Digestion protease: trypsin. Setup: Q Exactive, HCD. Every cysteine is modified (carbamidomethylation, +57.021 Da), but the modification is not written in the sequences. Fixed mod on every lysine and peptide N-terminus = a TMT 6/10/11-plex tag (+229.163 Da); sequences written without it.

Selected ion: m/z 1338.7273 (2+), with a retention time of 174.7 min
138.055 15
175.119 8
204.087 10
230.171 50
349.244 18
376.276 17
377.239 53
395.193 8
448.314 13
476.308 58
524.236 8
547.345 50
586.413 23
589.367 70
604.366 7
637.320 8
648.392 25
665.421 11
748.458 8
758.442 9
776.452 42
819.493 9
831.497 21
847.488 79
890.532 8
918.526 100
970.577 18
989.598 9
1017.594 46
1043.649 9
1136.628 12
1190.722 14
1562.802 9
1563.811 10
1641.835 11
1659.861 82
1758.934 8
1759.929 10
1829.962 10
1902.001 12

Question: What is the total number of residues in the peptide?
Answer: The peptide has 23 residues.

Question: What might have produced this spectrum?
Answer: {"FVATQAAVPPAEELAFTDSLITR": 0.99}

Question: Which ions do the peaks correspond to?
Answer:
y1	175.119
whole tag	230.171
a1	349.244
b1	377.239
internal-PPAE	395.193
a2	448.314
b2	476.308
internal-PPAEE	524.236
b3	547.345
y5	589.367
internal-PPAEEL	637.320
b4	648.392
a5	748.458
b5-H2O	758.442
b5	776.452
a6	819.493
b6	847.488
a7	890.532
b7	918.526
a8	989.598
b8	1017.594
y10	1136.628
y14	1562.802
y14 iso1	1563.811
y15	1659.861
y16	1758.934
y16 iso1	1759.929
y17	1829.962

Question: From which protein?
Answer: Geranylgeranyl transferase type-2 subunit alpha (RABGGTA, Q92696), residues 151 to 173.

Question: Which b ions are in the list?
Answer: b1, b2, b3, b4, b5, b6, b7 and b8.